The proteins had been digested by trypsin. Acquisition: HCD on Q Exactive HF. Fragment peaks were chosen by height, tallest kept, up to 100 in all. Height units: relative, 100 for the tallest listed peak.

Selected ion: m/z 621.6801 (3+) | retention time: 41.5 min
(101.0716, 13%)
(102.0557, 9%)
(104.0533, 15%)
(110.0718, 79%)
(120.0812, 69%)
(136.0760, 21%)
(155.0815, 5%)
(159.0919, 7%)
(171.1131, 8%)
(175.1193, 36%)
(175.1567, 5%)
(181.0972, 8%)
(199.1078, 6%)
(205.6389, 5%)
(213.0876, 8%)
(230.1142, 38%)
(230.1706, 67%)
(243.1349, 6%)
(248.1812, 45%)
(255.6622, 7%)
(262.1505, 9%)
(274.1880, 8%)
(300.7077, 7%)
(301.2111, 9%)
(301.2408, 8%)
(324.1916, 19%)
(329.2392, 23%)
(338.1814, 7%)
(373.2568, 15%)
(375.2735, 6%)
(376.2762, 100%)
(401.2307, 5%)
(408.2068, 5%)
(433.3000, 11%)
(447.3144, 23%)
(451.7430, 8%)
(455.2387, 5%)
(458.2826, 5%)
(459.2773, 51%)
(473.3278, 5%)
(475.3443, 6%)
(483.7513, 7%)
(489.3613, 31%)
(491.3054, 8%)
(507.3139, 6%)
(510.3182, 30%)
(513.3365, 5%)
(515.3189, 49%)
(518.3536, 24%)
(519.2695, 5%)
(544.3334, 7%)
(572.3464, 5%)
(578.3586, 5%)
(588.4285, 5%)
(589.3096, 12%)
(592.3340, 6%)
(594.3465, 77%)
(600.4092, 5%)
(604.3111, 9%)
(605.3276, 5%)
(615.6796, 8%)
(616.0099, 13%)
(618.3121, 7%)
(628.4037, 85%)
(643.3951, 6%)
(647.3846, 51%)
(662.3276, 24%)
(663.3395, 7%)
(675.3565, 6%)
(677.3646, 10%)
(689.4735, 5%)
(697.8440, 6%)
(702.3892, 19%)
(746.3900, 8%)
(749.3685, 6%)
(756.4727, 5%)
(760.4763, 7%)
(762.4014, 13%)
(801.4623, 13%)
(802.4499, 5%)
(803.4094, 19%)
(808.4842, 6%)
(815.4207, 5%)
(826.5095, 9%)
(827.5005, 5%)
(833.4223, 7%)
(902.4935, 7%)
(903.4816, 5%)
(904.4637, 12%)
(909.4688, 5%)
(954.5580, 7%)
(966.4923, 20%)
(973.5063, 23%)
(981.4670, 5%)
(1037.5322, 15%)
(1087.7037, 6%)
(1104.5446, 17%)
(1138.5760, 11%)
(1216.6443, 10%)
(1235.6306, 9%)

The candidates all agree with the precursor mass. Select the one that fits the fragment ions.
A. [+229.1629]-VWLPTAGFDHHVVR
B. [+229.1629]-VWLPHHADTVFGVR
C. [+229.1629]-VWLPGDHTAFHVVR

Choice A, [+229.1629]-VWLPTAGFDHHVVR.

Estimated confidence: very strong
Peak identities: 110.0718 imm(H) | 120.0812 imm(F) | 159.0919 imm(W) | 171.1131 PT-CO internal | 175.1193 y1 | 181.0972 PT-H2O internal | 199.1078 PT internal | 230.1142 TAG internal | 230.1706 tag ion | 255.6622 y4^2 | 274.1880 y2 | 301.2408 a1 | 324.1916 y5^2 | 329.2392 b1 | 373.2568 y3 | 455.2387 y7^2 | 483.7513 y8^2 | 510.3182 y4 | 515.3189 b2 | 519.2695 y9^2 | 600.4092 a3 | 615.6796 p-H2O^3 | 616.0099 p-NH3^3 | 618.3121 y11^2 | 628.4037 b3 | 677.3646 b10^2 | 762.4014 y6 | 808.4842 b5-H2O | 826.5095 b5 | 909.4688 y7 | 954.5580 b7 | 966.4923 y8 | 1037.5322 y9 | 1138.5760 y10 | 1235.6306 y11